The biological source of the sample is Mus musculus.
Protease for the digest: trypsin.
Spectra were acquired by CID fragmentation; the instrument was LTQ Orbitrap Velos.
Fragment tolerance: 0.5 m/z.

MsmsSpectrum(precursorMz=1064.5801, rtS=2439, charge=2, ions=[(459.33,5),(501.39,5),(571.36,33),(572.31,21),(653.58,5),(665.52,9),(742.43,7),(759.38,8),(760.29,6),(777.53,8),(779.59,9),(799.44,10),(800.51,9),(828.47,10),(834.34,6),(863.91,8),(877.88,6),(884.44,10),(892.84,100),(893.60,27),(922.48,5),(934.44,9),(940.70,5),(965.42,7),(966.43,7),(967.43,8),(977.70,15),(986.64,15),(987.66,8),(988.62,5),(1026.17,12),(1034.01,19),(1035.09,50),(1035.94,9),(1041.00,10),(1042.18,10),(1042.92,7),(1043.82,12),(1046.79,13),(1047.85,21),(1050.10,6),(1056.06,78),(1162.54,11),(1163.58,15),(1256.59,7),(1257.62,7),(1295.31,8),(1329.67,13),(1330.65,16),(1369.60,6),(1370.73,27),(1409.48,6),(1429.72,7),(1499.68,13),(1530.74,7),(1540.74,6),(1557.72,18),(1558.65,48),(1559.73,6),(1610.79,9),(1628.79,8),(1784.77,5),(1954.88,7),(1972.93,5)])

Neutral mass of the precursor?
With 1.00728 as the proton mass, (m/z − 1.00728) × 2 = 2127.146 Da.

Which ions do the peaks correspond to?
y5 at 571.36, y7 +VE at 799.44, y11 at 1256.59, y12 +I at 1369.60, y15++ +REE at 892.84, b2 +[TMT6plex]-DR at 501.39, b4 +EE at 759.38, b9 at 1329.67, b9++ at 665.52, b11 +VE at 1557.72, b11++ at 779.59, b15++ at 977.70, y14-NH3 at 1610.79, b4-NH3 at 742.43, b11-NH3 at 1540.74

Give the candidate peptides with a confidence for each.
1. [TMT6plex]-DREEISLQEVEPVISR 99%

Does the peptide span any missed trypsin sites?
Total missed: 1 (after R2).